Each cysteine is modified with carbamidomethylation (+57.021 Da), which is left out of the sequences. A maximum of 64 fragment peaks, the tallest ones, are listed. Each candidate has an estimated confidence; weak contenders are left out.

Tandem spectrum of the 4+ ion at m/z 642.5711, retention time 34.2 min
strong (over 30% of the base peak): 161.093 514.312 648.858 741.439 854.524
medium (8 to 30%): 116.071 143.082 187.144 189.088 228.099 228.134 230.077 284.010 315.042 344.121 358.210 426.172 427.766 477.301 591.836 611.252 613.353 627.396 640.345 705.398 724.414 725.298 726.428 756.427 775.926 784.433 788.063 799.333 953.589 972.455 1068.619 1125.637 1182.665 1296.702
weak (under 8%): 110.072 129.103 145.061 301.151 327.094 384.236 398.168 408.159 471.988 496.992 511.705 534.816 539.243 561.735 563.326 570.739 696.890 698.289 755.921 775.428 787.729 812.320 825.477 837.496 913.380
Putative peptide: TSGGSHSGQNSGTLNGGDVINLRPNK
Confidence: 99%
Modified residues: none
Theoretical neutral mass: 2566.2484 Da
Error: +2.7 ppm
Matched intensity: 73%
Cleavages seen: 16 of 25
Precursor neutral mass: 2566.255 Da
Explained peaks: 358.210 y3+; 514.312 y4+; 627.396 y5+; 741.439 y6+; 854.524 y7+; 427.766 y7++; 953.589 y8+; 477.301 y8++; 1068.619 y9+; 534.816 y9++; 1125.637 y10+; 563.326 y10++; 1182.665 y11+; 591.836 y11++; 1296.702 y12+; 648.858 y12++; 705.398 y13++; 755.921 y14++; 784.433 y15++; 189.088 b2+; 799.333 b9+; 913.380 b10+; 129.103 y1-H2O+; 724.414 y6-NH3+; 837.496 y7-NH3+; 640.345 y12-NH3++; 696.890 y13-NH3++; 775.428 y15-H2O++; 775.926 y15-NH3++; 228.099 b3-H2O+; 570.739 b13-H2O++; 161.093 a2+; 145.061 SG internal; 228.134 LN internal; 230.077 GGD internal; 344.121 NGGD internal; 384.236 NLR internal; 110.072 immonium H; 756.427 y14++ isotope

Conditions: This one is from Homo sapiens. Which fragmentation method? HCD.